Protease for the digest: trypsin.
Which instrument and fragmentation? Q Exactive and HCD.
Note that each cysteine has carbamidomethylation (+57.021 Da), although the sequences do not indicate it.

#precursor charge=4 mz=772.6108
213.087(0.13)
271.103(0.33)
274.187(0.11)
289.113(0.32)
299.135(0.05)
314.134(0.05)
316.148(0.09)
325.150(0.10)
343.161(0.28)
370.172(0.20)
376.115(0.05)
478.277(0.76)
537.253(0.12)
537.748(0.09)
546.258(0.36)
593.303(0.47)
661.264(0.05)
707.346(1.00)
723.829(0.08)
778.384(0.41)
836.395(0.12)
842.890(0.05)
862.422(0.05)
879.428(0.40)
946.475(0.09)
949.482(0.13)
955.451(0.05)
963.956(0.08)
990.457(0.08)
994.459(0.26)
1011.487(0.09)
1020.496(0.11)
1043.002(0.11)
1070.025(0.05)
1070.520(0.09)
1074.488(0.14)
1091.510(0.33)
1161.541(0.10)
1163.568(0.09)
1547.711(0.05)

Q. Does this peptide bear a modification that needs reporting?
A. Yes, the peptide has a diglycine remnant of ubiquitin on K11.

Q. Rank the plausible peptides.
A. SNSVEMDWVLK(+114.04)HTGPNSPDTANDGFVR
Confidence: almost certain, 99%

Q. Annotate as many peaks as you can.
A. 707.346 y6, 478.277 y4, 593.303 y5, 778.384 y7, 879.428 y8, 546.258 y10(2+), 1091.510 y10, 271.103 b3-18, 289.113 b3, 994.459 y9, 370.172 b4-18, 1074.488 y10-17, 213.087 int. PD, 537.253 y10-18(2+), 1020.496 y18(2+), 274.187 y2, 316.148 int. SVE, 537.748 y10-17(2+), 1011.487 y18-18(2+), 1070.520 y19(2+) M+1, 723.829 y14(2+), 963.956 y17(2+), 990.457 b17-17(2+), 314.134 int. PDT, 299.135 int. PNS, 1070.025 y19(2+), 955.451 b16(2+), 1547.711 y15, 376.115 int. EMD, 842.890 y16(2+)

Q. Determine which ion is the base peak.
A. m/z 707.346 corresponds to y6, i.e. the last 6 residues (NDGFVR), charge 1+.